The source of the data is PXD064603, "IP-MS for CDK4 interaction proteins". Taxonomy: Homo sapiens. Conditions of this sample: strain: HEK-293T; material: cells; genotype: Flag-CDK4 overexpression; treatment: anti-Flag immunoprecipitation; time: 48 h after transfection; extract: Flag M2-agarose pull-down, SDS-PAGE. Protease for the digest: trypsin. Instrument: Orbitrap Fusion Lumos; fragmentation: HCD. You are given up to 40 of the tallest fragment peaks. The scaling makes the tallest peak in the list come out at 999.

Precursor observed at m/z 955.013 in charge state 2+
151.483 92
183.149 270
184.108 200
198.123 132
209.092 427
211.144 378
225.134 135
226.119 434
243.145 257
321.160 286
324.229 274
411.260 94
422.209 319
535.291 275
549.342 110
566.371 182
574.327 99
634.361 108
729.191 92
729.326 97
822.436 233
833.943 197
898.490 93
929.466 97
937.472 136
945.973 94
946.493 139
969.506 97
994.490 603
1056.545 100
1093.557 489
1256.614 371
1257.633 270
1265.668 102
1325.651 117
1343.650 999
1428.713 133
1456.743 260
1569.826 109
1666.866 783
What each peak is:
183.15 PL-28 internal
211.14 PL internal
225.13 b2-18
226.12 b2-17
243.15 b2
321.16 y2
324.23 PLI internal
411.26 PLIS internal
422.21 y3
535.29 y4
549.34 b5-17
566.37 b5
574.33 PLISY internal
634.36 y5
822.44 y7
833.94 y15^2
898.49 b8-17
937.47 y8
946.49 parent-17^2
994.49 y9
1093.56 y10
1256.61 y11
1257.63 b12-18
1325.65 y12-18
1343.65 y12
1456.74 y13
1569.83 y14
1666.87 y15
Peptide call: NKPLISYVGDSTVLTC(+71.04)K
Confidence: fair
Observed mass: 1908.011 Da